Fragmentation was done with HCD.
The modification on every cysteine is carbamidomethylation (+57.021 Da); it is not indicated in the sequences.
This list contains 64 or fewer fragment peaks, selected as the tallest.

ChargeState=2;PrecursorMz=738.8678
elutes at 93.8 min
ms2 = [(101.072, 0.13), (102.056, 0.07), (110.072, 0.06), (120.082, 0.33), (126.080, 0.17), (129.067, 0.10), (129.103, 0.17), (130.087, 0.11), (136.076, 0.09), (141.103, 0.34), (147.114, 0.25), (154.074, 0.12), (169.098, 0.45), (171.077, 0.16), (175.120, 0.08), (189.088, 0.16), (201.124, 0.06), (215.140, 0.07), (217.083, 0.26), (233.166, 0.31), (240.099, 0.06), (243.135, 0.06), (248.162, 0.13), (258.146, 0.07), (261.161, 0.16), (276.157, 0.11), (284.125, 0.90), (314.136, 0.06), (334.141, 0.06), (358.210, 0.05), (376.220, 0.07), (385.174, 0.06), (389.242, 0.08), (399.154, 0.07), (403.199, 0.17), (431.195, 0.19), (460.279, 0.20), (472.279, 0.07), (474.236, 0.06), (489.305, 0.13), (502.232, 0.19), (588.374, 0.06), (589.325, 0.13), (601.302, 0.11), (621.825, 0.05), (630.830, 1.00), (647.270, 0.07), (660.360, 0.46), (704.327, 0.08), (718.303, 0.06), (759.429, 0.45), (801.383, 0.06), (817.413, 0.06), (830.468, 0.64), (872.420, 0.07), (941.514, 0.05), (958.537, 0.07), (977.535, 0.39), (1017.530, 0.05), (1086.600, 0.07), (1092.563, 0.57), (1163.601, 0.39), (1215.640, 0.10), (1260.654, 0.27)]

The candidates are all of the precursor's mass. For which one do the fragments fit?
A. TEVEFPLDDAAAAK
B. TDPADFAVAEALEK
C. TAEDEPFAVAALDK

Result: B, TDPADFAVAEALEK.

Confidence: 0.99
Labelled peaks: 147.114 y1, 276.157 y2, 389.242 y3, 460.279 y4, 589.325 y5, 660.360 y6, 759.429 y7, 830.468 y8, 977.535 y9, 1092.563 y10, 1163.601 y11, 1260.654 y12, 630.830 y12^2, 217.083 b2, 314.136 b3, 385.174 b4, 647.270 b6, 718.303 b7, 129.103 y1-18, 130.087 y1-17, 258.146 y2-18, 621.825 y12-18^2, 189.088 a2, 141.103 internal PA-28, 169.098 internal PA, 215.140 internal LE-28, 243.135 internal LE, 284.125 internal DPA, 334.141 internal ADF, 399.154 internal DPAD, 431.195 internal PADF, 502.232 internal PADFA, 601.302 internal PADFAV, 102.056 immonium E, 120.082 immonium F